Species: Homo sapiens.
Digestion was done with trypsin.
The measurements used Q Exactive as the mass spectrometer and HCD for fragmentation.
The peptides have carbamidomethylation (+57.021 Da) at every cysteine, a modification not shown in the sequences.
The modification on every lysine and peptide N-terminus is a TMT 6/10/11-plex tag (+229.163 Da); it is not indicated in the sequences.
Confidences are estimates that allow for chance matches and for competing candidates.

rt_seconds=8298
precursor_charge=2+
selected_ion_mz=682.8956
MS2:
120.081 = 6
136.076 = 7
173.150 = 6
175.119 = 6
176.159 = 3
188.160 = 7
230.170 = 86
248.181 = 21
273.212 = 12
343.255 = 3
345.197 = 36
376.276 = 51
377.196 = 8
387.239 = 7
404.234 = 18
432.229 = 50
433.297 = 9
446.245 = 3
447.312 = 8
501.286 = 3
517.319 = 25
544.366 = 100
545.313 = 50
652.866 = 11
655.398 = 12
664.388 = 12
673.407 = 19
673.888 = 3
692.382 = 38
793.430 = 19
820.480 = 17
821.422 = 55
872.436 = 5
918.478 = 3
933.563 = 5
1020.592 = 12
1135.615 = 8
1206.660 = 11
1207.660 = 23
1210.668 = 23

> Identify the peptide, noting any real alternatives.
DSIFEPAK
How sure: 99%
Close rivals: none found

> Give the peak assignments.
imm. F	120.081
intact tag	230.170
b1	345.197
y1	376.276
a2	404.234
b2	432.229
y2	447.312
a3	517.319
y3	544.366
b3	545.313
y4-H2O	655.398
a4	664.388
y4	673.407
p-H2O++	673.888
b4	692.382
a5	793.430
y5	820.480
b5	821.422
b6	918.478
y6	933.563
y7	1020.592

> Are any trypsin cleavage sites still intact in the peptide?
No missed cleavages.

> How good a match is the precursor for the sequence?
The m/z calculates to 682.8949, so the error is +1.0 ppm.

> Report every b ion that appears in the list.
b1, b2, b3, b4, b5 and b6.